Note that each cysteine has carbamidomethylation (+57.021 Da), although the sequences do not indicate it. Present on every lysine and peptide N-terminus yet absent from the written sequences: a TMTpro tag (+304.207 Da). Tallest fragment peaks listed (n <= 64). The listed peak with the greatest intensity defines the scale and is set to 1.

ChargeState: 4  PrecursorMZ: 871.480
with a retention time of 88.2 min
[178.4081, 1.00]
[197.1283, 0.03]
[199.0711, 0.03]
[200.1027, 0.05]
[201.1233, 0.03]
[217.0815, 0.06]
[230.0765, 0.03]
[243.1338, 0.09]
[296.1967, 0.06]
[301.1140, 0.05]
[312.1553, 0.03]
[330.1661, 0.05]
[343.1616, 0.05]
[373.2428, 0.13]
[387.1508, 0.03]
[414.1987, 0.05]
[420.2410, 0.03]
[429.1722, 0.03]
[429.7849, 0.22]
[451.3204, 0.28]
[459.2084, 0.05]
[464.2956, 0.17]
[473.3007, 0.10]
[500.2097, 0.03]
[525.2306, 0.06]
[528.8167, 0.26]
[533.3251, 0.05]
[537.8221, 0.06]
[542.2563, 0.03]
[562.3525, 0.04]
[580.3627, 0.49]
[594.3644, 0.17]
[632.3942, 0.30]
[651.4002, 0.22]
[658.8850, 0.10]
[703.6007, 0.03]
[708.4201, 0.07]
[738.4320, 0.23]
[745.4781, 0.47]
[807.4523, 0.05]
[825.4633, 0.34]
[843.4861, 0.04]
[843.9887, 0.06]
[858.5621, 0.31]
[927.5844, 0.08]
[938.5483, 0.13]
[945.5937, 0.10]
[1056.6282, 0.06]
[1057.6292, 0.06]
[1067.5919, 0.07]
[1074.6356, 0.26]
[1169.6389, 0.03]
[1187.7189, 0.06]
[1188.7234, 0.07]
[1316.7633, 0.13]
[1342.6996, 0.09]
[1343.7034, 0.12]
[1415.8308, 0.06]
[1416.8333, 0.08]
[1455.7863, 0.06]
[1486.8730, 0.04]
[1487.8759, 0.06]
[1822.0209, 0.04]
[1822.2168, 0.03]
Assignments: 451.32 y1 +K, 580.36 y2 +E, 651.40 y3 +A, 738.43 y4 +S, 825.46 y5 +S, 938.55 y6 +I, 1067.59 y7 +E, 1342.70 y10 +SST, 1455.79 y11 +I, 420.24 b1 +D, 533.33 b2 +L, 632.39 b3 +V, 745.48 b4 +L, 858.56 b5 +L, 945.59 b6 +S, 1074.64 b7 +E, 1187.72 b8 +I, 1316.76 b9 +E, 1415.83 b10 +V, 1486.87 b11 +A, 562.35 y2-H2O, 807.45 y5-H2O, 927.58 b6-H2O, 1056.63 b7-H2O, 199.07 internal SE-H2O, 200.10 internal AQ, 201.12 internal LS, 217.08 internal SE, 230.08 internal ND, 243.13 internal EI, 301.11 internal AND, 312.16 internal LSE-H2O, 330.17 internal LSE, 343.16 internal NDI, 414.20 internal ANDI, 429.17 internal QAND, 459.21 internal SEIE, 1057.63 b7-H2O iso1, 1188.72 b8 iso1, 1343.70 y10 iso1, 1416.83 b10 iso1, 1487.88 b11 iso1
Top hit: DLVLLSEIEVAQANDIISSTEISSAEK
Match confidence: almost certain
Elemental formula: C139[13C]14H258N32[15N]4O54
Bond coverage: 20 of 26
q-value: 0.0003
Source protein: Microtubule-associated protein 4 (MAP4, P27816)
Protein positions: 409-435
Neutral mass: 3481.891 Da
Order taken from the database: Q12-I16, S18-T20

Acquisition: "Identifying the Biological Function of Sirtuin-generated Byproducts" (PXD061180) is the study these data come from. The biological source of the sample is Homo sapiens. Recorded for this sample: strain: HCT116; material: cell lysate; extract: soluble fraction after 48-58 °C heat gradient; multiplexed treatments: water control, O-acetyl-ADP-ribose, ADP-ribose, nicotinamide, NAD, AMP (1 mM each). Protease: trypsin. Which instrument and fragmentation? Orbitrap Fusion Lumos and HCD.